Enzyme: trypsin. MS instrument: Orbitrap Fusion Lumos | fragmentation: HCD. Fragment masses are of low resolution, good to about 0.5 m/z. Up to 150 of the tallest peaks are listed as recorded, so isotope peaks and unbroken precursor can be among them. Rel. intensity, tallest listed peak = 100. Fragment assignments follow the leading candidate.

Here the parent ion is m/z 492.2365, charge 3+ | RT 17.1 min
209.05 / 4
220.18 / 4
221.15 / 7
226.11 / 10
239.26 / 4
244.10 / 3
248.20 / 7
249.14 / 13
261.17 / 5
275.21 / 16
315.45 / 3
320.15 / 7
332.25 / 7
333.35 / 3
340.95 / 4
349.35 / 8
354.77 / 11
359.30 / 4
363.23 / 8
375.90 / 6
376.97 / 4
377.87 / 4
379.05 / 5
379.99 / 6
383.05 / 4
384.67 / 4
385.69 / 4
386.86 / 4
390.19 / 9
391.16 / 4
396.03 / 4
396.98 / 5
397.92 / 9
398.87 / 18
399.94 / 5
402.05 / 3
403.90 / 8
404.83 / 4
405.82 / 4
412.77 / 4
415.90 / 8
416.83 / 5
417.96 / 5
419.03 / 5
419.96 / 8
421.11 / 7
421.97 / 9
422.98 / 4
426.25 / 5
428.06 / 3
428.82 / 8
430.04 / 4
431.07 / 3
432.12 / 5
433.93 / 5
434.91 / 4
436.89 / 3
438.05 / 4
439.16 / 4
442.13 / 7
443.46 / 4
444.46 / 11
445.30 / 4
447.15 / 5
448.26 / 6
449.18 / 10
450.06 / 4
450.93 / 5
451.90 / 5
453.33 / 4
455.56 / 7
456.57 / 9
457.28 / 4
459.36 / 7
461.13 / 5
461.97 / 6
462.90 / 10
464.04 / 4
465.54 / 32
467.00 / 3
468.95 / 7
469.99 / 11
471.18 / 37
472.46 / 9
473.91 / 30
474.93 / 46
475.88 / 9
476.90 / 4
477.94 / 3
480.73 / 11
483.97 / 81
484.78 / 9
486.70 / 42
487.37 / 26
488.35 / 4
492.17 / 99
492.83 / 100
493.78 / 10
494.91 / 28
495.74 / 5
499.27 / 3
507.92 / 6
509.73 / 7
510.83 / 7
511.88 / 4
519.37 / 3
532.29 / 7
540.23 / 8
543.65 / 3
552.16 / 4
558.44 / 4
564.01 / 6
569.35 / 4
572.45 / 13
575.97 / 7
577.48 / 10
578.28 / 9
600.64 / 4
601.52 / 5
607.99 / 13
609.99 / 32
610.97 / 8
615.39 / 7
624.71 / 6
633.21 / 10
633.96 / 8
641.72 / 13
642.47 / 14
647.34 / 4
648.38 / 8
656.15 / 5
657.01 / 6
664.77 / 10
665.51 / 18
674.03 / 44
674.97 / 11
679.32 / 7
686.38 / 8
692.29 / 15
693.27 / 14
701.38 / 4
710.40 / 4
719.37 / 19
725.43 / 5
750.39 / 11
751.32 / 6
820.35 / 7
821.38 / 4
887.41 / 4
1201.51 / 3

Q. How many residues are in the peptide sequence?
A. It contains 13 residues.

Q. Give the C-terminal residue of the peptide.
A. Lysine, i.e. K.

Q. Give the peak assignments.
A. 261.17 y2 +NK, 332.25 y3 +A, 532.29 y5 +AE, 679.32 y6 +M(+15.99), 750.39 y7 +A, 887.41 y8 +H, 444.46 y8^2+, 494.91 y9^2+ +T, 609.99 y11^2+ +DD, 674.03 y12^2+ +K, 487.37 b4, 725.43 b6 +TH, 363.23 b6^2+, 398.87 b7^2+ +A, 472.46 b8^2+ +M(+15.99), 572.45 b10^2+ +AE, 607.99 b11^2+ +A, 664.77 b12^2+ or y12-H2O^2+, 488.35 b4 13C, 751.32 y7 13C

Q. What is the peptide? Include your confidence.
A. KKDDTHAM(+15.99)AEANK
Reliability: 99%
Next best: n/a